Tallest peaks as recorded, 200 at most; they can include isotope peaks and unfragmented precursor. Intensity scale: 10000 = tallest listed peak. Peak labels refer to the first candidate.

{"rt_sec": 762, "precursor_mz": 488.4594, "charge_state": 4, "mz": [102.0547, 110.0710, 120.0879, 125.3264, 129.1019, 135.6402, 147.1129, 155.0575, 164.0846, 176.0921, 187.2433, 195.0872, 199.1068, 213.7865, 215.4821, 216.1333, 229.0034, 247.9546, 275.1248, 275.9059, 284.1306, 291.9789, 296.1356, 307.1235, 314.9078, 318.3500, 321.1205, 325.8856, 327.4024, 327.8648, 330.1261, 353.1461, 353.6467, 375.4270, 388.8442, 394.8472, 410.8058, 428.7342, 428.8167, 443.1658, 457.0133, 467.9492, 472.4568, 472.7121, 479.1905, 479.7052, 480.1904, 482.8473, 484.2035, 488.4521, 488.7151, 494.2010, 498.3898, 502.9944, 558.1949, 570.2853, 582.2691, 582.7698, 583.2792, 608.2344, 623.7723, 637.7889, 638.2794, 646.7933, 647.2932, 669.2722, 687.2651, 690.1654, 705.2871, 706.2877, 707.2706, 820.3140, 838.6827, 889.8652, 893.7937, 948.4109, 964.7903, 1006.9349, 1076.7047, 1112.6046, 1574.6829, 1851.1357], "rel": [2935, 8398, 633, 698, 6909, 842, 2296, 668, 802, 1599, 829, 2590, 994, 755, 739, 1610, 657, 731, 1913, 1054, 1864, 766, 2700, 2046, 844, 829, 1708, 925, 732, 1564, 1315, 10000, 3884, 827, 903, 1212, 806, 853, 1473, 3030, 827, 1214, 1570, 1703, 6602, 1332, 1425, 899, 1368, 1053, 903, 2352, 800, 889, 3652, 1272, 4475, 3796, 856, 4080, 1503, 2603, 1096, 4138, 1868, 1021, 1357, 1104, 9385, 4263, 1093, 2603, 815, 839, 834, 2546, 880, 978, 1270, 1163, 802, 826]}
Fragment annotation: 353.1461 -> y6²⁺; 705.2871 -> y6; 110.0710 -> H immonium; 129.1019 -> y1-H2O; 479.1905 -> y4; 582.2691 -> y10²⁺; 706.2877 -> y6 13C; 646.7933 -> y11²⁺; 608.2344 -> y5; 353.6467 -> y6²⁺ 13C; 582.7698 -> y10²⁺ 13C; 558.1949 -> b5; 443.1658 -> b4; 102.0547 -> E immonium; 296.1356 -> b3; 637.7889 -> y11-H2O²⁺; 820.3140 -> y7; 195.0872 -> b2; 948.4109 -> y8; 494.2010 -> b5-CH4SO; 147.1129 -> y1; 647.2932 -> y11²⁺ 13C; 321.1205 -> b6-H2O²⁺; 472.7121 -> p-CH4SO⁴⁺ 13C; 216.1333 -> internal-SK; 472.4568 -> p-CH4SO⁴⁺; 623.7723 -> b11²⁺; 480.1904 -> y4 13C; 484.2035 -> p-NH3⁴⁺; 330.1261 -> b6²⁺; 638.2794 -> y11-NH3²⁺
Putative peptide: HGTM(+15.99)DTESKKDPEGC(+57.02)DK (0.99)
Chemical formula: C76H123N23O33S2 | Bonds covered: 12 of 16 | Source protein: Nuclear factor NF-kappa-B p105 subunit (NFKB1, P19838) | Protein positions: 432-448 | Taxon: Homo sapiens | Stretches of unproven order: H1-G2, S8-K9, G14-D16

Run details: The sample was taken from Homo sapiens. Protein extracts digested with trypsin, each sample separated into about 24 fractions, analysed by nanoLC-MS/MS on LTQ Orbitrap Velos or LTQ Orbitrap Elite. For digestion, trypsin was used. Fragmentation | HCD.